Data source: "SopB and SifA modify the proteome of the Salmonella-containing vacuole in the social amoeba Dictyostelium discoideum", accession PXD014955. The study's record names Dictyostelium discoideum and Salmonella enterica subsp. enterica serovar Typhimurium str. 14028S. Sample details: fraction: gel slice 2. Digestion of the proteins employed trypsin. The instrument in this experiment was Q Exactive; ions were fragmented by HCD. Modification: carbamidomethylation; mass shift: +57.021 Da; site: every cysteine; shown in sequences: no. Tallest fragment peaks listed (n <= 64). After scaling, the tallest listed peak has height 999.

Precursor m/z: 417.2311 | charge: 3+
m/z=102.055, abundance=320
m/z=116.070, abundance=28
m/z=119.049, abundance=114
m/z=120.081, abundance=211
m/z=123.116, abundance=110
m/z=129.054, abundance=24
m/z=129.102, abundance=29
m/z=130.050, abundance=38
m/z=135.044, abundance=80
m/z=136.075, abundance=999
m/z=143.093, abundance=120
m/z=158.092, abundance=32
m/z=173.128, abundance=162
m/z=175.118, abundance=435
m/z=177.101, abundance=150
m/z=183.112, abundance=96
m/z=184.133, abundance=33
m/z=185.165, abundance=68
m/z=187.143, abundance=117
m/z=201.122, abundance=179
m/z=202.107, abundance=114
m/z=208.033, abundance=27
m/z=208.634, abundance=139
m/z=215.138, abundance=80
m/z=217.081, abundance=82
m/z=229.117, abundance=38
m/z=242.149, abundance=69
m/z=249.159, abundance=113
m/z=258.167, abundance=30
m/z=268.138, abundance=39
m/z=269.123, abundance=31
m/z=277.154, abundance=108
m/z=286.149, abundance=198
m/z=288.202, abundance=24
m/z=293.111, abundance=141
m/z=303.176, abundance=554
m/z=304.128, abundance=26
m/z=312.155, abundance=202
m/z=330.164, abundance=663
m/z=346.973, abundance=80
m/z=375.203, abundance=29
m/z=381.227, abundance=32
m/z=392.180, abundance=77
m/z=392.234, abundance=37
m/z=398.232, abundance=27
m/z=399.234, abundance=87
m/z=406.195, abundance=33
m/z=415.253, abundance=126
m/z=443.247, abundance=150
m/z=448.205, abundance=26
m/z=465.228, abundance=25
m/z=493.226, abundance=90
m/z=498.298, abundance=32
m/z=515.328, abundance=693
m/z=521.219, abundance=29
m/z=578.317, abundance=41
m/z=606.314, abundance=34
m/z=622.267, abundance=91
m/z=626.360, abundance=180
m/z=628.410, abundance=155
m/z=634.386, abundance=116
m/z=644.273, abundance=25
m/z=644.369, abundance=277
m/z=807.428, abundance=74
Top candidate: ITDLYEVLQR
Conf.: 99%
Calculated mass: 1248.6714 Da
Intensity explained: 75%
Backbone bonds with an ion: 8 of 9
Protein: Vacuolar proton translocating ATPase 100 kDa subunit (vatM, Q54E04)
Neutral mass: 1248.671 Da
Residues whose order the peaks leave open: I1-T2
Peak annotations: 175.118 is y1 | 303.176 is y2 | 208.634 is y3++ | 515.328 is y4 | 258.167 is y4++ | 644.369 is y5 | 807.428 is y6 | 215.138 is b2 | 330.164 is b3 | 443.247 is b4 | 606.314 is b5 | 158.092 is y1-NH3 | 286.149 is y2-NH3 | 399.234 is y3-NH3 | 498.298 is y4-NH3 | 626.360 is y5-H2O | 312.155 is b3-H2O | 187.143 is a2 | 415.253 is a4 | 578.317 is a5 | 201.122 is internal DL-CO | 217.081 is internal TD | 229.117 is internal DL | 242.149 is internal LQ | 249.159 is internal LY-CO | 277.154 is internal LY | 293.111 is internal YE | 392.180 is internal DLY | 406.195 is internal LYE | 493.226 is internal TDLY | 521.219 is internal DLYE | 102.055 is Imm-E | 136.075 is Imm-Y